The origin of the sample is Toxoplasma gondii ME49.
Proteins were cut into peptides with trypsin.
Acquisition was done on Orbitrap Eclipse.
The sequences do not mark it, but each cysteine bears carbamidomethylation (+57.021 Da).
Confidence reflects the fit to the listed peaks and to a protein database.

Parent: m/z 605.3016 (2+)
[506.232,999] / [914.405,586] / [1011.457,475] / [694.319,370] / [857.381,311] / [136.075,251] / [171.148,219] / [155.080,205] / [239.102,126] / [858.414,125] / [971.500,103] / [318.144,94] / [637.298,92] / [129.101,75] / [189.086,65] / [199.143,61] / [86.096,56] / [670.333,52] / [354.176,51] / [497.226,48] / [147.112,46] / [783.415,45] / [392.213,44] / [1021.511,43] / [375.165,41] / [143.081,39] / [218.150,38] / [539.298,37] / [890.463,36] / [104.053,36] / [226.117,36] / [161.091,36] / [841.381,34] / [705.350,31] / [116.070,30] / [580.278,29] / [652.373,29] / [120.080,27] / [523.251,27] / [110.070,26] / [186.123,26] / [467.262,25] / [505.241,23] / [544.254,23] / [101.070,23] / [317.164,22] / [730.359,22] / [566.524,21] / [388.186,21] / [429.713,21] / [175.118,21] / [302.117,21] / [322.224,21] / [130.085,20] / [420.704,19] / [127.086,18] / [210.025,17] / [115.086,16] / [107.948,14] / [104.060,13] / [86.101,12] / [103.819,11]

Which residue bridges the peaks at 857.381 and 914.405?
That is a gap of 57.024, so it matches glycine (G) (residue mass 57.021).

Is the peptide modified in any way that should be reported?
No, none.

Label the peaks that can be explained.
ion	m/z
imm(M)	104.053
PG-CO internal	127.086
y1-H2O	129.101
y1-NH3	130.085
imm(Y)	136.075
y1	147.112
PG internal	155.080
a2	171.148
b2	199.143
y2	218.150
PGY internal	318.144
PGYG internal	375.165
y4	392.213
y11-H2O++	497.226
y5-H2O	505.241
y11++	506.232
y5	523.251
y6	580.278
y7	637.298
y8	694.319
y9	857.381
y10	914.405
y11	1011.457

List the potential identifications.
VVPGYGGGMSSAK [99%]

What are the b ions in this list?
b2.